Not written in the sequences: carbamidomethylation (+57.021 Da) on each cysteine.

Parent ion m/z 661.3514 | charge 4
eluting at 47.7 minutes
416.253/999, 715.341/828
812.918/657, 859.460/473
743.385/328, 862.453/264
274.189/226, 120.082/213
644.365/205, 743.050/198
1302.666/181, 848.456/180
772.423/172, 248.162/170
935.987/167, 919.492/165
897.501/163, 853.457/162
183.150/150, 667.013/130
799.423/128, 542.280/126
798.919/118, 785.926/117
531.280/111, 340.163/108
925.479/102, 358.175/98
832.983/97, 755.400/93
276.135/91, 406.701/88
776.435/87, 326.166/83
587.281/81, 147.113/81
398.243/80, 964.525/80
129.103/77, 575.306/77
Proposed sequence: (+42.01)-STAREQPIFSTRAHVFQIDPATK, almost certain, 99%
Modified residues: acetylation on the N-terminus; Theoretical neutral mass: 2641.3612 Da; Precursor mass error: +5.8 ppm; Share of listed intensity explained: 79%; From protein: Homer protein homolog 3 (HOMER3, Q9NSC5); Taxon: Homo sapiens; Observed mass: 2641.376 Da
Peak annotations: 120.082 [F immonium] | 129.103 [y1-H2O] | 147.113 [y1] | 248.162 [y2] | 276.135 [int(FQ)] | 358.175 [b6(2+)] | 398.243 [y4-H2O] | 406.701 [b7(2+)] | 416.253 [y4] | 531.280 [y5] | 542.280 [b14(3+)] | 575.306 [b15(3+)] | 587.281 [b5] | 644.365 [y6] | 667.013 [b17(3+)] | 715.341 [b6] | 743.050 [b19(3+)] | 743.385 [b19(3+) 13C] | 755.400 [y7-NH3] | 772.423 [y7] | 785.926 [y14(2+)] | 812.918 [b14(2+)] | 859.460 [y15(2+)] | 862.453 [b15(2+)] | 919.492 [y8] | 925.479 [b8] | 935.987 [b16(2+)] | 964.525 [y17(2+)]

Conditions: Sample from Homo sapiens. Cleavage enzyme: trypsin. Fragmentation technique: HCD.